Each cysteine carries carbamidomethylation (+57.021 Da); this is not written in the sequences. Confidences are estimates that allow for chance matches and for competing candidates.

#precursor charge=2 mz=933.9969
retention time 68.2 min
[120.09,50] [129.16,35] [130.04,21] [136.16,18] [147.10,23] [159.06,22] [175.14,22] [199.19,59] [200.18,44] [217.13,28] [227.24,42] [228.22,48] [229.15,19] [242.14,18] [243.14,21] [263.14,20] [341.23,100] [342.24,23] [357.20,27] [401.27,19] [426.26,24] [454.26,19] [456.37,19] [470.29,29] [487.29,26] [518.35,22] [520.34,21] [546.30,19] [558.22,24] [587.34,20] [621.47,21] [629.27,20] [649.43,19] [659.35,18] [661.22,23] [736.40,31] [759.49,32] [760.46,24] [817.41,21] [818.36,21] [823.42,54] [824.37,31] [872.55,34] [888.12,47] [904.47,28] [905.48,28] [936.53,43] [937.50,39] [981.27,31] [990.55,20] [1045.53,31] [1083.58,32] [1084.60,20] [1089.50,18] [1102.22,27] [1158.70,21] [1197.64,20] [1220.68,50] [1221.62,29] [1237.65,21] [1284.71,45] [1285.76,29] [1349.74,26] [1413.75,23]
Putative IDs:
  ILNLESNFLSSEM[Oxidation]LLK (prob. 0.99)
Mods: oxidation on M13
Formula: C83H139N19O27S
Theoretical neutral mass: 1865.9809 Da
Precursor error: -0.9 ppm
Share of listed intensity explained: 41%
Bonds covered: 12 of 15
Neutral mass: 1865.979 Da
Order taken from the database: M13-L15
Assigned peaks: Imm-F 120.09, y1-H2O 129.16, y1 147.10, a2 199.19, b2 227.24, y2-H2O 242.14, y2-NH3 243.14, b3 341.23, a4 426.26, b4 454.26, y4 520.34, y5 649.43, y6 736.40, y7 823.42, y7 M+1 824.37, y8 936.53, y9 1083.58, y9 M+1 1084.60, y10 1197.64, y11 1284.71, y11 M+1 1285.76, y12 1413.75

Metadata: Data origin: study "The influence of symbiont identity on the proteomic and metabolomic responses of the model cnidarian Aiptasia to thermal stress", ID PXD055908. The sample comes from Exaiptasia diaphana. Experimental condition: material: host tissue fraction (symbionts removed). The peptides come from proteins digested with trypsin. The fragmentation method was HCD, and the measurements were made on Orbitrap Fusion Lumos. Fragments were measured at unit resolution, so match them within 0.5 m/z.